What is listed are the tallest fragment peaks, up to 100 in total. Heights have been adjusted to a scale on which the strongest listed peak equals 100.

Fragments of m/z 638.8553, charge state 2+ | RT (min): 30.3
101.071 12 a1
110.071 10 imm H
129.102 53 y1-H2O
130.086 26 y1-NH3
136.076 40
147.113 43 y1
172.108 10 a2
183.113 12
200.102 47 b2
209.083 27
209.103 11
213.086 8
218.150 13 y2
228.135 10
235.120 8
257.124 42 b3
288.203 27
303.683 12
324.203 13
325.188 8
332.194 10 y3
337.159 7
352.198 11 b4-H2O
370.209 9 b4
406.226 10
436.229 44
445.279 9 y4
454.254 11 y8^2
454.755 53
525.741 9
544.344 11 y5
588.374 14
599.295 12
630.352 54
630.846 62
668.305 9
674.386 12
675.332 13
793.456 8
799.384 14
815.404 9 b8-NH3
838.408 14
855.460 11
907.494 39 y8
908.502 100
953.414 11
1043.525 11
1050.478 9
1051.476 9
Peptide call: QAGLPHEVLNAK (0.99)
Mods: none
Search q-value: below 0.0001
Neutral mass: 1275.696 Da
Stretches of unproven order: Q1-A2, P5-E7

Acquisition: The sample comes from Burkholderia sp. H5.7(2011). Two Burkholderia strains isolated from uranium-contaminated soil were grown in microcosms with or without uranyl nitrate to study how they cope with uranium stress. Cell proteomes from treated and untreated cultures at day 1, the time of maximum uranium depletion, were compared by label-free shotgun proteomics alongside genome sequencing. Sample conditions: strain: SRS-46; genome: SAMN08567954; material: cells; treatment: untreated (no uranium); dose: 0 µM uranium; time: 1 day; medium: 4 M medium with 0.04% yeast extract. Enzyme: trypsin. The data come from Q Exactive.